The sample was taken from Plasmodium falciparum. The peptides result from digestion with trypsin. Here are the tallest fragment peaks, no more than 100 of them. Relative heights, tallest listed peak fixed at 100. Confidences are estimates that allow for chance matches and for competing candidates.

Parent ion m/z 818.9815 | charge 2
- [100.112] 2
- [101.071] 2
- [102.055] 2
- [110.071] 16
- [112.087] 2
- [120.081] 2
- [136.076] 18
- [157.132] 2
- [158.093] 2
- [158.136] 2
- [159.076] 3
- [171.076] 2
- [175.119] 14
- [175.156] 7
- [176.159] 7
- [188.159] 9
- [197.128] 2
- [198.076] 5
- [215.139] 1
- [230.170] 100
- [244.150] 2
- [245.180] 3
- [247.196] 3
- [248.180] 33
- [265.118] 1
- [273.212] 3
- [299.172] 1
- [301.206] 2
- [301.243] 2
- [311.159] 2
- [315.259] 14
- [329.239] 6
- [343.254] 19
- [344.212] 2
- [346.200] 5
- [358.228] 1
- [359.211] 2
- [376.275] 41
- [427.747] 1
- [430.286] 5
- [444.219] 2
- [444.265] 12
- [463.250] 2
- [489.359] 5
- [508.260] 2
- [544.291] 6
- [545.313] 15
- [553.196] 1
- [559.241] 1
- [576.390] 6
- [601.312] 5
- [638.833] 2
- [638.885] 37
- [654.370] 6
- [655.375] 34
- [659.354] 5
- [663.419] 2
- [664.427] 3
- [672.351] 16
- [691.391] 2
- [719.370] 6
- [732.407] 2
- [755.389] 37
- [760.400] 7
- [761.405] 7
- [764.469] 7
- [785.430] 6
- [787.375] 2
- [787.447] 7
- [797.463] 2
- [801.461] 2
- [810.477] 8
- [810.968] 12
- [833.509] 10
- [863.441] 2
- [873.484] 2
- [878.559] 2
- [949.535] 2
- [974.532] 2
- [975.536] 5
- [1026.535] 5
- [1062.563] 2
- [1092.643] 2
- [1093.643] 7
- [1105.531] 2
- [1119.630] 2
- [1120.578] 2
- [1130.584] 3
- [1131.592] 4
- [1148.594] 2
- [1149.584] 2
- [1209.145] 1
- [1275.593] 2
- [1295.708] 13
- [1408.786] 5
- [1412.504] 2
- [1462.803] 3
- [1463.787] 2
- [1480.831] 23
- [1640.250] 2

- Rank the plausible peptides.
  [TMT6plex]-ISDNTITSSIK[TMT6plex] 99%

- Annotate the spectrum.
  376.275 y1 +K[TMT6plex], 489.359 y2 +I, 576.390 y3 +S, 663.419 y4 +S, 764.469 y5 +T, 1092.643 y8 +NTI, 343.254 b1 +[TMT6plex]-I, 430.286 b2 +S, 545.313 b3 +D, 659.354 b4 +N, 760.400 b5 +T, 873.484 b6 +I, 974.532 b7 +T, 1148.594 b9 +SS, 1130.584 b9-H2O, 315.259 a1, 732.407 a5, 230.170 intact tag, 1131.592 b9-H2O isotope

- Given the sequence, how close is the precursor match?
  Taking 818.9797 as the calculated m/z, the error equals +2.2 ppm.

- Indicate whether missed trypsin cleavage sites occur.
  Count: 0.

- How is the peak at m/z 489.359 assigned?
  The m/z 489.359 peak is y2, meaning the last 2 residues (IK), charge 1+.

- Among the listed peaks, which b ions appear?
  b1, b2, b3, b4, b5, b6, b7 and b9.